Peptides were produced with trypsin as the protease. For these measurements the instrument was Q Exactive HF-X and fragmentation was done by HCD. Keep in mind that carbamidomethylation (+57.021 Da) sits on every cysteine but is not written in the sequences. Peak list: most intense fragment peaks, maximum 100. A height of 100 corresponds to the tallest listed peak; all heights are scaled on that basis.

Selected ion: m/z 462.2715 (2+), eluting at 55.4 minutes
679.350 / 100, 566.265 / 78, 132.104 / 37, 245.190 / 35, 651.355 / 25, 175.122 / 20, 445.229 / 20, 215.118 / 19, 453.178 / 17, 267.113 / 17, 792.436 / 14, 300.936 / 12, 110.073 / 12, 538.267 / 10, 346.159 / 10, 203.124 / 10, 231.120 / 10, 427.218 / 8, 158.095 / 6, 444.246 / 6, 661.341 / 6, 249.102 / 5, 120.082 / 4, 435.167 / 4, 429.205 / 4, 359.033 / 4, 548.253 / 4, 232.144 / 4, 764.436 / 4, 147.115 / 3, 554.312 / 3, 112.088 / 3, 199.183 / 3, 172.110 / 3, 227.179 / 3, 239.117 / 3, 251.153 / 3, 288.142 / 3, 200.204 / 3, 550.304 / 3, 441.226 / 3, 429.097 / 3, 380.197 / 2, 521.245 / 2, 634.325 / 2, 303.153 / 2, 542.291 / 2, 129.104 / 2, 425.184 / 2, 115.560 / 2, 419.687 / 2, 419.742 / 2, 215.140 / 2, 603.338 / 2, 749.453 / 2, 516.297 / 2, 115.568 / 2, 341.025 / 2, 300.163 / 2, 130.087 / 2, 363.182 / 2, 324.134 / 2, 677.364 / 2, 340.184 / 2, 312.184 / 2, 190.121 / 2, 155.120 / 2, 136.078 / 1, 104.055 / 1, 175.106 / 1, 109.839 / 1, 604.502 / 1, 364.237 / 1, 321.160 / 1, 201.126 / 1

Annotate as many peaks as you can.
110.073 imm(H), 132.104 y1+, 227.179 y2-H2O+, 239.117 a2+, 245.190 y2+, 249.102 b2-H2O+, 267.113 b2+, 324.134 b3+, 425.184 a4+, 429.205 int. EGEL, 435.167 b4-H2O+, 453.178 b4+, 538.267 a5+, 548.253 b5-H2O+, 566.265 b5+, 651.355 a6+, 661.341 b6-H2O+, 679.350 b6+, 764.436 a7+, 792.436 b7+

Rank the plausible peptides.
HEGELIIL 0.99

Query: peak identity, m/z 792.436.
m/z 792.436 is due to b7+, that is, the first 7 residues (HEGELII), charge 1+.